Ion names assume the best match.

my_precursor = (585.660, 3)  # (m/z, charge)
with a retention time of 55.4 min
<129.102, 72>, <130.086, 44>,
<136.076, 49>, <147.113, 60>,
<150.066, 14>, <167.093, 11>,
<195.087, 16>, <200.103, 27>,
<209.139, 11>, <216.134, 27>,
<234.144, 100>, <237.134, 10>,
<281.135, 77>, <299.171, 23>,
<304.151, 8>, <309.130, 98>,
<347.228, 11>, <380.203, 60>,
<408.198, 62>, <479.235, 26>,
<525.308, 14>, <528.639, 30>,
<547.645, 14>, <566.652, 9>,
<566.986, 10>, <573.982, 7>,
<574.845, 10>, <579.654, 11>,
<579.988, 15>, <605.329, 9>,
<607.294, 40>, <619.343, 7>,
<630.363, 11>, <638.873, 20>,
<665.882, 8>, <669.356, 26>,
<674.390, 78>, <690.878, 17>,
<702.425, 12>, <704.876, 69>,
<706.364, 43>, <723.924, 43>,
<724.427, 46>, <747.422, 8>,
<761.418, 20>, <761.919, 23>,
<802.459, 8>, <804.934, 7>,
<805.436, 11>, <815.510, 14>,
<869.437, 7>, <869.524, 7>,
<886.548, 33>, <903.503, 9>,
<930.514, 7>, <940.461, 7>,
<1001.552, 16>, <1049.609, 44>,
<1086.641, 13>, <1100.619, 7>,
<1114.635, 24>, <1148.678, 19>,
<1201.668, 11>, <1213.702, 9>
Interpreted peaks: y(1) (147.113), y(2) (234.144), y(3) (347.228), y(6) (702.425), y(7) (815.510), y(8) (886.548), y(9) (1049.609), y(9)++ (525.308), y(10) (1148.678), y(10)++ (574.845), y(11)++ (638.873), y(12)++ (674.390), y(13)++ (723.924), y(14)+++ (528.639), y(15)+++ (547.645), y(16)+++ (566.652), b(4) (309.130), b(5) (408.198), b(6) (479.235), b(7) (607.294), b(7)++ (304.151), b(8) (706.364), b(10) (940.461), b(12)++ (605.329), b(13)++ (669.356), b(14)++ (704.876), b(15)++ (761.418), b(16)++ (804.934), y(1)-H2O (129.102), y(1)-NH3 (130.086), y(2)-H2O (216.134), y(8)-NH3 (869.524), y(11)-NH3++ (630.363), y(12)-NH3++ (665.882), a(4) (281.135), a(5) (380.203), p-H2O+++ (579.654), p-NH3+++ (579.988), int. GH-CO (167.093), int. GH (195.087), int. AQ (200.103), int. HV-CO (209.139), int. HV (237.134), int. VAQ (299.171), immonium Y (136.076), y(16)+++ isotope (566.986), y(13)++ isotope (724.427), b(15)++ isotope (761.919), b(16)++ isotope (805.436)
Best match: GGGHVAQVYAIRQAISK, very high, 99%
Modified residues: none | Monoisotopic mass: 1753.9588 Da | Cleavages seen: 16 of 16 | Protein match: Small ribosomal subunit protein uS9 (LOC113500369, A0A7E5W8Z9) | Residues: 86-102 | Taxon: Trichoplusia ni

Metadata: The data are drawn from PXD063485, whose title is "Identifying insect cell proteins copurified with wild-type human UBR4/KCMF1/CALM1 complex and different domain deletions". Sample organism: Trichoplusia ni. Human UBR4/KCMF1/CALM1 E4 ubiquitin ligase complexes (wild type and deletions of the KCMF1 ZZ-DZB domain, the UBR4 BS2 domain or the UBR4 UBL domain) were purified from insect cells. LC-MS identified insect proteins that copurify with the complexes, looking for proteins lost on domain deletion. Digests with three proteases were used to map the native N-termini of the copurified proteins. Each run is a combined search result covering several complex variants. Recorded for this sample: strain: High Five cells; material: purified recombinant human UBR4/KCMF1/CALM1 complex with copurified insect proteins; extract: HisTrap affinity and size-exclusion purification. enzyme=trypsin. Spectra were acquired by HCD fragmentation; the instrument was Orbitrap Exploris 480.